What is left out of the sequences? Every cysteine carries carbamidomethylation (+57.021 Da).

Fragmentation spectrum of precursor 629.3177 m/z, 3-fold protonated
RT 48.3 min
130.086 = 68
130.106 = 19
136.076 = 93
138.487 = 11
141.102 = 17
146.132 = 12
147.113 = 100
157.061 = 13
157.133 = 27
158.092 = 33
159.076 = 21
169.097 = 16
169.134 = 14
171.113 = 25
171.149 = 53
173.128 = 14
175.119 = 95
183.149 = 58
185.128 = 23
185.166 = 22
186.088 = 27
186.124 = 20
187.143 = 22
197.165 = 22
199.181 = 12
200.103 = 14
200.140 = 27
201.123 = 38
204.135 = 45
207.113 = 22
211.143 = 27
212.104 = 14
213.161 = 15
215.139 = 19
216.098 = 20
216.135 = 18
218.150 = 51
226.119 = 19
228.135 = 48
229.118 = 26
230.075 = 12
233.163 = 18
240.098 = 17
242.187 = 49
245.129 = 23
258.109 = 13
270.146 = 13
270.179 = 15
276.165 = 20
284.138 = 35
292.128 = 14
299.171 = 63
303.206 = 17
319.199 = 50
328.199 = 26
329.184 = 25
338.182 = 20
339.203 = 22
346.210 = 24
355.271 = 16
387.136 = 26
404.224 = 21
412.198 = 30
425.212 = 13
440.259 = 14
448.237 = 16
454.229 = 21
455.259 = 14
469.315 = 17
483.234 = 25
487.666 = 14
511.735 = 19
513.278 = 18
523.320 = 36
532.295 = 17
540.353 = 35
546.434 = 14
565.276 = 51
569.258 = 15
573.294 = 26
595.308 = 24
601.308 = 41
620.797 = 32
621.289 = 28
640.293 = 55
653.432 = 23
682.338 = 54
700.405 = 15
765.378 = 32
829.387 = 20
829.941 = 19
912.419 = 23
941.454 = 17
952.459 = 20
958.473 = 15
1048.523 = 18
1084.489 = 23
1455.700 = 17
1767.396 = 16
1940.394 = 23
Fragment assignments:
130.086  y1-NH3+
147.113  y1+
169.134  b3-H2O++
200.140  y2-H2O+
201.123  y2-NH3+
218.150  y2+
242.187  b2+
299.171  internal LNA
319.199  y3+
355.271  b3+
448.237  y4+
469.315  b4+
523.320  b5-NH3+
540.353  b5+
595.308  y5+
653.432  b6+
682.338  y6+
765.378  y7-CH4SO+
829.387  y7+
912.419  y8-CH4SO+
Match: LKLNAIEQM[Oxidation]M[Oxidation]SFETAK (confident)
Modifications: oxidation on M9 and oxidation on M10
Formula: C81H136N20O27S2
Precursor mass error: -0.7 ppm
Order not fixed by the main ion series: L1-K2, E7-M9

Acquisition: Protease used: trypsin. Fragmentation was carried out by HCD, with Q Exactive as the instrument.